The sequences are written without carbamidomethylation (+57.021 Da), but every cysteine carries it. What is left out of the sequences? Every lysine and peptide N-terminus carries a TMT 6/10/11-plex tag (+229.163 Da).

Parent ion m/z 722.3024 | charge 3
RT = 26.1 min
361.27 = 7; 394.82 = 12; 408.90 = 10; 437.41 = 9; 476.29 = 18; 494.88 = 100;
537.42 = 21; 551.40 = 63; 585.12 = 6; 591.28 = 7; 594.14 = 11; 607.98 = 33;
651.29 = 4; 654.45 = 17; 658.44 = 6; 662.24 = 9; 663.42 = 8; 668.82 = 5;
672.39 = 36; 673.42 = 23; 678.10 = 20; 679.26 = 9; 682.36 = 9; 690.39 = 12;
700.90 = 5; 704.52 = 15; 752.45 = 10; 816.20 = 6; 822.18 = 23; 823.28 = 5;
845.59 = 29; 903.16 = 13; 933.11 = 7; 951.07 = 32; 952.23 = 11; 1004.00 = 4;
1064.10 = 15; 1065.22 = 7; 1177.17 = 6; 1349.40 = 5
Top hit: ECCHGDLLECADDRAD (almost certain)
Mods: only the fixed ones | Chemical formula: C81[13C]4H134N25[15N]O34S3 | Monoisotopic mass: 2163.8822 Da | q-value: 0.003 | Neutral mass: 2163.885 Da | Specificity: one end was not made by the enzyme | Order not shown by the fragments: E1-H4
Fragment annotation: 361.27 is y3, 408.90 is b4^2, 437.41 is b5^2, 476.29 is y4 or y8^2, 494.88 is b6^2, 551.40 is b7^2, 591.28 is y5, 607.98 is b8^2, 651.29 is a3, 654.45 is b14^3, 662.24 is y6, 672.39 is b9^2, 678.10 is b15^3, 752.45 is b10^2, 816.20 is b4, 822.18 is y7, 823.28 is y7 iso1, 845.59 is b12^2, 903.16 is b13^2, 951.07 is y8, 952.23 is y8 iso1, 1349.40 is y12

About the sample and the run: Sample origin: Homo sapiens. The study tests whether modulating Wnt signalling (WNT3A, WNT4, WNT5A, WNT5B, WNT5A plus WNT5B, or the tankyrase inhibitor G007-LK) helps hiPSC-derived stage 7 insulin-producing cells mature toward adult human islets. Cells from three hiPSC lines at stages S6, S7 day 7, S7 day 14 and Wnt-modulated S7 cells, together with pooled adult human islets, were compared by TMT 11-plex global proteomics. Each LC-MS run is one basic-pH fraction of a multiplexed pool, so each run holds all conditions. Sample details: run type: fraction series; material: hiPSC-derived pancreatic endocrine cells and adult pancreatic islets (mixed in TMT pool); extract: basic pH reversed-phase peptide fraction. The protease used was trypsin. Instrument: Orbitrap Fusion; fragmentation: CID. Fragment tolerance: 0.5 m/z.